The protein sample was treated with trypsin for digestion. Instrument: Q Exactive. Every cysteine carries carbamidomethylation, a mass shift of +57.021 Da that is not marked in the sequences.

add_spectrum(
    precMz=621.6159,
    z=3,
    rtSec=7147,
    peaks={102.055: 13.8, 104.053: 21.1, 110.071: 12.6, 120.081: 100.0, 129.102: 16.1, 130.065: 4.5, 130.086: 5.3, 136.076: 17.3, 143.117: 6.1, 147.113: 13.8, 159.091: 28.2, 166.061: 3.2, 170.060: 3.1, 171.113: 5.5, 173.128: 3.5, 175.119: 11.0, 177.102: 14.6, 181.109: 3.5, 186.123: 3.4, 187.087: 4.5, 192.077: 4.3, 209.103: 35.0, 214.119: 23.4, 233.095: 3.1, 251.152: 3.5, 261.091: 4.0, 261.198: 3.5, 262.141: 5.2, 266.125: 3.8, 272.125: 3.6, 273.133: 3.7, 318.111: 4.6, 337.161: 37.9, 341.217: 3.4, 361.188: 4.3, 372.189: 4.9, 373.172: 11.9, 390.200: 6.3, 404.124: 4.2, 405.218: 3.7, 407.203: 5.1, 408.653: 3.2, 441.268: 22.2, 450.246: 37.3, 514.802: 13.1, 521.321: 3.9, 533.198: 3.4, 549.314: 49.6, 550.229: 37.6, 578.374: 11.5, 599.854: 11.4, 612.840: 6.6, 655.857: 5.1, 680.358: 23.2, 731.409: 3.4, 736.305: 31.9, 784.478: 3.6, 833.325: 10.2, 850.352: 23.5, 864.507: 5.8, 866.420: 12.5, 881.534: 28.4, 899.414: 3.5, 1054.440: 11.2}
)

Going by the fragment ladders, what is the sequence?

Precursor m/z 621.6159 at 3+ works out to 1861.826 Da neutral mass.

y ladder as read from the C-terminus, with water plus a proton (19.018) as the base:
y1 147.113: +128.095 = K
y2 262.141: +115.028 = D
y3 390.200: +128.059 = Q
y4 550.229: +160.029 = C(+57.02)
y5 736.305: +186.076 = W
y6 850.352: +114.047 = N
y8 1054.440: +204.088 = a gap that fits F + G (order open)
Gap between the last y ion and the whole peptide (MH+): 808.39 = a gap (residues unknown)

b series read N-terminus first; origin at a proton (1.007):
b2 209.103: +208.096 = a gap that fits A + H (order open)
b3 337.161: +128.058 = Q
b4 450.246: +113.085 = L/I
b5 549.314: +99.068 = V
b6 680.358: +131.044 = M
b 866.420: +186.062 = a gap that fits W, or A + D, or E + G (order open)

From b 680.358, y 1054.440 and the neutral mass: 129.04 = E
From b 866.420, y 1054.440 and the neutral mass: 57.02 = G
From b 866.420, y 850.352 and the neutral mass: 147.07 = F

Sequence with mass gaps: [208.096 Da]QLVMEGFNWCQDK. L is written for L/I.

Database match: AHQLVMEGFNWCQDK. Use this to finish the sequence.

208.096 Da is AH, whose residues add up to 208.096.
Calculated mass 1861.824 Da; observed 1861.826 Da.

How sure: very strong, 99%
Peak labels:
  147.113 y1
  262.141 y2
  390.200 y3
  550.229 y4
  736.305 y5
  850.352 y6
  1054.440 y8
  209.103 b2
  337.161 b3
  450.246 b4
  549.314 b5
  680.358 b6
  866.420 b8
  129.102 y1-H2O
  130.086 y1-NH3
  372.189 y3-H2O
  373.172 y3-NH3
  187.087 y3-NH3^2
  533.198 y4-NH3
  833.325 y6-NH3
  181.109 a2
  521.321 a5
  233.095 ME-CO internal
  261.091 ME internal
  266.125 HQ internal
  318.111 MEG internal
  341.217 QLV internal
  404.124 CQD internal
  102.055 E immonium
  104.053 M immonium
  110.071 H immonium
  120.081 F immonium
  159.091 W immonium